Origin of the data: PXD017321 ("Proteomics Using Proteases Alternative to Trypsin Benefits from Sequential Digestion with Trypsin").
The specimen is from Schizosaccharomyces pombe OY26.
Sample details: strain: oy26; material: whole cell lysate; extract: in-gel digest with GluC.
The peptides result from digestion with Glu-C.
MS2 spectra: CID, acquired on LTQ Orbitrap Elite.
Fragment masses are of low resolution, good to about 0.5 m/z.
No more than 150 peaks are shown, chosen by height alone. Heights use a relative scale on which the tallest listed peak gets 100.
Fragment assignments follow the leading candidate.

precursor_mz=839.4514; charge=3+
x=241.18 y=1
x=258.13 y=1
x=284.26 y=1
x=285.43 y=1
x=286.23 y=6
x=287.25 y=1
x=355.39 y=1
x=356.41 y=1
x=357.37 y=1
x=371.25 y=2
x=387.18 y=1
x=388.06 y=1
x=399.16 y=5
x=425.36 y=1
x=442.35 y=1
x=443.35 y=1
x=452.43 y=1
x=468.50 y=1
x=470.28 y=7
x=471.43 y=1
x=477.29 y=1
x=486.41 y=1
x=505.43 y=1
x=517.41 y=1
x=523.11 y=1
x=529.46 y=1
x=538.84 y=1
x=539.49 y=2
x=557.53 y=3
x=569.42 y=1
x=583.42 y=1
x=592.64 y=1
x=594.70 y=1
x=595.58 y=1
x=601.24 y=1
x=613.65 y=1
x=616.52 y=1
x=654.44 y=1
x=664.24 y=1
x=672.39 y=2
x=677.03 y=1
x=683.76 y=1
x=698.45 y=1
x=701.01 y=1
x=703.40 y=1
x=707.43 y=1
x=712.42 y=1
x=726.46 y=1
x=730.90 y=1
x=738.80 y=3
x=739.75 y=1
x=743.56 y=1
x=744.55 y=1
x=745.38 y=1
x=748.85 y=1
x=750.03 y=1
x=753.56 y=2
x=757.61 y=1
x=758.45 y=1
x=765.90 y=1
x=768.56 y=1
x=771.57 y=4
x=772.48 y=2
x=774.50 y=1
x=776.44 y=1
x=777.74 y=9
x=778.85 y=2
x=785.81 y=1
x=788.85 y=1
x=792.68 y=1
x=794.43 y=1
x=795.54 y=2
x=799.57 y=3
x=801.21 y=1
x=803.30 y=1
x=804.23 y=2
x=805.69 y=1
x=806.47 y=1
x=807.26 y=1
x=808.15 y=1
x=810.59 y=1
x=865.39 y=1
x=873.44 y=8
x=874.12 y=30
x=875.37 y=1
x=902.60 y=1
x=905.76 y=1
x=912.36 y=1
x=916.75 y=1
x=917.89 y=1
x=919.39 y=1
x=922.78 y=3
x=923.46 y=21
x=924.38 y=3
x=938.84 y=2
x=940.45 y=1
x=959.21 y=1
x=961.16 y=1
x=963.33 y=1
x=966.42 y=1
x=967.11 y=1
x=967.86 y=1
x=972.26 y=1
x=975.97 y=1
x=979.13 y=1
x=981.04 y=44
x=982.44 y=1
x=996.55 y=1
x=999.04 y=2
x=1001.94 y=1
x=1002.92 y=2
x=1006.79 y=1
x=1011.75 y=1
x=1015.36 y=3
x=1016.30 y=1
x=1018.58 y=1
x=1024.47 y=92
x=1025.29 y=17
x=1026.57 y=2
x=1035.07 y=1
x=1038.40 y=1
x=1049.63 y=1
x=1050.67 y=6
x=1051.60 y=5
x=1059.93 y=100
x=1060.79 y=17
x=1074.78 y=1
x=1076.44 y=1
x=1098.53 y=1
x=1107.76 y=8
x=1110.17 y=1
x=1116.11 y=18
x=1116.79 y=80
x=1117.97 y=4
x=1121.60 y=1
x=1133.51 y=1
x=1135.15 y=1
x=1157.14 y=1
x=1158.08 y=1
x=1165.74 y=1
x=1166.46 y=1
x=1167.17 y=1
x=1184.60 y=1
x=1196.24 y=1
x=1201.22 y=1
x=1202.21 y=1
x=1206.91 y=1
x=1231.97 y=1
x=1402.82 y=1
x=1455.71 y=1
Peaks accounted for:
y15^2	873.44
y16^2 +V	923.46
y18^2 +SD	1024.47
y19^2 +A	1059.93
y20^2 +L	1116.11
y21^3 +V	777.74
b3 +DAV	286.23
b4 +L	399.16
b5 +A	470.28
b6 +S	557.53
b7 +D	672.39
b8 +V	771.57
y19-18^2	1050.67
b8-18	753.56
b5 13C	471.43
b8 13C	772.48
Peptide: DAVLASDVPILLTNFRAKSPYEP
Conf.: 90%
Modified residues: none
Intensity explained: 47%
Organism: Schizosaccharomyces pombe